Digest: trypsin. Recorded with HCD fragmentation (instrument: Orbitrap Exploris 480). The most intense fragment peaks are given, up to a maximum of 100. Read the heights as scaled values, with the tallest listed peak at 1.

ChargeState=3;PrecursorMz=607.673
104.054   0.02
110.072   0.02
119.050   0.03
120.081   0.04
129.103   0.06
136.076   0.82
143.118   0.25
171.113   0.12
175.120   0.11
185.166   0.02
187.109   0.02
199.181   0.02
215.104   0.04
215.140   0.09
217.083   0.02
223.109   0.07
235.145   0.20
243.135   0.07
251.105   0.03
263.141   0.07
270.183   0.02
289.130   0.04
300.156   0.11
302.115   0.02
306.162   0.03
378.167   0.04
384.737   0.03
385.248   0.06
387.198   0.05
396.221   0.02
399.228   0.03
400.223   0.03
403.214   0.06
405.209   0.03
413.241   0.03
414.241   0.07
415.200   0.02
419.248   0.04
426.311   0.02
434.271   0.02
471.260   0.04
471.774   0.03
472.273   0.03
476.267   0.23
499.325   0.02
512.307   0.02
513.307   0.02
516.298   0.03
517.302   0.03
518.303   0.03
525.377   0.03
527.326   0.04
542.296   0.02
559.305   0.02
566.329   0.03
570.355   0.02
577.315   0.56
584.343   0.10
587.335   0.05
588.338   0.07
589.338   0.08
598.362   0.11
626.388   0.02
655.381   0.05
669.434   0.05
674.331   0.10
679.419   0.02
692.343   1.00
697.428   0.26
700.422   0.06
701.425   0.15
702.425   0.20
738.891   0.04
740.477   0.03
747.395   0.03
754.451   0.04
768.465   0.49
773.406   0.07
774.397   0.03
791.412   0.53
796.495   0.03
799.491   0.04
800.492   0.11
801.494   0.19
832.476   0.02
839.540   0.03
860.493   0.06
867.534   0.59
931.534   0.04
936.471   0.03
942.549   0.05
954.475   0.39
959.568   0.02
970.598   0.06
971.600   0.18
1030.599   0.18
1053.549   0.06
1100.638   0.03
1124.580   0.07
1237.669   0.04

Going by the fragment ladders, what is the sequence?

The precursor's neutral mass is 1819.997 Da, given m/z 607.673 and charge 3+.

Series: y; read from: C-terminus; start: water plus a proton (19.018):
y1 175.120: +156.102 = R
y2 306.162: +131.042 = M
y3 419.248: +113.086 = L/I
y4 476.267: +57.019 = G
y5 577.315: +101.048 = T
y6 692.343: +115.028 = D
y7 791.412: +99.069 = V
y8 954.475: +163.063 = Y
y9 1053.549: +99.074 = V
y10 1124.580: +71.031 = A
y11 1237.669: +113.089 = L/I
MH+ exceeds the last y ion by 583.34, corresponding to an unresolved gap

The b series is read from the N-terminus and starts from a proton (1.007):
b2 171.113: +170.106 = maybe A + V, or G + L/I; order not shown
b(n) 471.260: +300.147 = an unresolved gap
b(n) 584.343: +113.083 = L/I
b(n) 697.428: +113.085 = L/I
b(n) 768.465: +71.037 = A
b(n) 867.534: +99.069 = V
b(n) 1030.599: +163.065 = Y

Result: [170.106][300.147]LLAVYVDTGLMR, incomplete where a mass is shown. Leu and Ile weigh the same, so both are written L.

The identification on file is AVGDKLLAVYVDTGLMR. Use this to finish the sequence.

Gap 170.106 -> AV (170.106)
Gap 300.147 -> GDK (300.143)
The peptide's calculated mass is 1819.987 Da.

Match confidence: firm, 99%
Labelled peaks:
104.054 → immonium M
136.076 → immonium Y
143.118 → a2+
171.113 → b2+
175.120 → y1+
187.109 → int(VD-CO)
215.104 → int(VD)
217.083 → int(DT)
235.145 → int(VY-CO)
263.141 → int(VY)
306.162 → y2+
378.167 → int(YVD)
384.737 → b8++
400.223 → int(VGDK)
419.248 → y3+
426.311 → int(KLLA)
434.271 → b9++
471.260 → b5+
476.267 → y4+
559.305 → y5-H2O+
566.329 → b6-H2O+
577.315 → y5+
584.343 → b6+
669.434 → a7+
674.331 → y6-H2O+
679.419 → b7-H2O+
692.343 → y6+
697.428 → b7+
768.465 → b8+
773.406 → y7-H2O+
791.412 → y7+
839.540 → a9+
867.534 → b9+
936.471 → y8-H2O+
954.475 → y8+
1030.599 → b10+
1053.549 → y9+
1124.580 → y10+
1237.669 → y11+
Probably mixed in: LEGLVLAIPMR (2+, m/z 606.37): b2+ 243.135, b3+ 300.156, y3+ 403.214, b4+ 413.241, b5+ 512.307, y4+ 516.298, y5+ 587.335, y6+ 700.422, y7+ 799.491